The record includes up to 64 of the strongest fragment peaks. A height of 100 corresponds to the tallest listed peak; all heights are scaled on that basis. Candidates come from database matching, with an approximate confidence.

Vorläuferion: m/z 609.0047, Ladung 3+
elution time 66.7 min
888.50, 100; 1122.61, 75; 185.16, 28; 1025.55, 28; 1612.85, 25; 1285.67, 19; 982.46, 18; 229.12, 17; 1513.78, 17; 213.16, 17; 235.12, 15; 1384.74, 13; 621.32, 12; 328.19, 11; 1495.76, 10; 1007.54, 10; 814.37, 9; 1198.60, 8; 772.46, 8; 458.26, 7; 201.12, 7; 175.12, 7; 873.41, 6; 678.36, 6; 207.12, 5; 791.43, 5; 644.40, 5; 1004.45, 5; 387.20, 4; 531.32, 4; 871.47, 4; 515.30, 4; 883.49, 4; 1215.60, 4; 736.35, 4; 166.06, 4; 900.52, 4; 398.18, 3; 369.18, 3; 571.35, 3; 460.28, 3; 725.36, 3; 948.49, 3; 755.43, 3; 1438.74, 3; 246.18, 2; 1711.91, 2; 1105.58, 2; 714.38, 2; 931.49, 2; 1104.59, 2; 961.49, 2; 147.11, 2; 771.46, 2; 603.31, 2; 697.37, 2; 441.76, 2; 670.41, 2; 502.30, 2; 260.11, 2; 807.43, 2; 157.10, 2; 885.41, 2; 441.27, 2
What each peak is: y1 at 175.12, y3 at 387.20, y4 at 515.30, y5 at 678.36, y6 at 791.43, y7 at 888.50, y8 at 1025.55, y9 at 1122.61, y10 at 1285.67, y11 at 1384.74, y12 at 1513.78, y13 at 1612.85, y14 at 1711.91, b2 at 213.16, b4 at 441.27, y7-NH3 at 871.47, y8-H2O at 1007.54, y9-H2O at 1104.59, y9-NH3 at 1105.58, y12-H2O at 1495.76, a2 at 185.16, int VE-CO at 201.12, int PH-CO at 207.12, int VE at 229.12, int PH at 235.12, int VVE at 328.19, int YPH at 398.18, int PLYK at 502.30, int PLYKPD at 714.38
Candidate: LVVEVYPHPLYKPDR
Estimated confidence: secure, 99%
Formula: C87H133N21O22 | Monoisotopic mass: 1823.9934 Da | Precursor mass error: -0.6 ppm | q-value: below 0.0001 | Protein match: Peptidase S1 domain-containing protein (g.13287, A0A1B6GE75) | Precursor neutral mass: 1823.992 Da | Residues the ladder does not order: P13-D14

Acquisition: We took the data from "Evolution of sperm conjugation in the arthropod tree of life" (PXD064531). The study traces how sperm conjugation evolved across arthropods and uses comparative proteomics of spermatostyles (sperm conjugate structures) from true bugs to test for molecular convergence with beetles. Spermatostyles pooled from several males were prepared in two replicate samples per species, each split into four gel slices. Sample details: organism: Cuerna striata; material: spermatostyles (pooled from several males); extract: SDS-PAGE gel slice, in-gel tryptic digest; fraction: gel slice 3. Proteins were cut into peptides with trypsin. MS/MS acquired on Orbitrap Fusion Lumos.